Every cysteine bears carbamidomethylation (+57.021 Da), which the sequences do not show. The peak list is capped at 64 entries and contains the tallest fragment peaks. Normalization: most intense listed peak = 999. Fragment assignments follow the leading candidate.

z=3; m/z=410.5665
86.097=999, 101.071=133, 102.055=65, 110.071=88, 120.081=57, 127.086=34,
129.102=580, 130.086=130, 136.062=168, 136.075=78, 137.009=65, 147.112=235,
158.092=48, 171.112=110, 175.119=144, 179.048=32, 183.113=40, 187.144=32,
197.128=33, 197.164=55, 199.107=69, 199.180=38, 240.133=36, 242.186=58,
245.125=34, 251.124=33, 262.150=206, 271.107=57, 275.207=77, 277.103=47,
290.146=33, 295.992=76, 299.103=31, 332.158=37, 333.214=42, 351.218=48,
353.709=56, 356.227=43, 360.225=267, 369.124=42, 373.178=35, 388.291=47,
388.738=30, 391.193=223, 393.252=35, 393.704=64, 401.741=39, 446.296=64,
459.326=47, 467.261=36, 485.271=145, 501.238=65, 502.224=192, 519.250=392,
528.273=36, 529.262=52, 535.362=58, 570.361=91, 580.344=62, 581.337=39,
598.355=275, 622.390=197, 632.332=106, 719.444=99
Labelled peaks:
175.119 → y1 +R
262.150 → y2 +S
391.193 → y3 +E
519.250 → y4 +Q
632.332 → y5 +L
356.227 → b3 +KQV
485.271 → b4 +E
598.355 → b5 +I
158.092 → y1-NH3
245.125 → y2-NH3
373.178 → y3-H2O
501.238 → y4-H2O
502.224 → y4-NH3
251.124 → y4-H2O^2
240.133 → b2-NH3
120.081 → b2-H2O^2
467.261 → b4-H2O
580.344 → b5-H2O
570.361 → a5
86.097 → L/I immonium
101.071 → Q immonium
102.055 → E immonium
Possible identities:
1. KQVEILQESR (99%)
Mods: none
Calculated mass: 1228.6776 Da
Mass error: +0.1 ppm
Cleavages seen: 7 of 9
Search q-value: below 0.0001
Probably co-isolated: TPSFLKK/2 at m/z 410.75, with y1 147.112, b2 199.107, y2 275.207, y3 388.291, y4 535.362, y5 622.390, y6 719.444

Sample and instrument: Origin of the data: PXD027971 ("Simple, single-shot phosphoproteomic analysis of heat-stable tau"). The study covers Macaca mulatta and Rattus norvegicus. Recorded for this sample: material: dorsolateral prefrontal cortex; time: 15.5 years of age; age group: young; extract: heat-stable fraction, total lysate (unenriched). Digested with trypsin. The spectra were recorded on Q Exactive.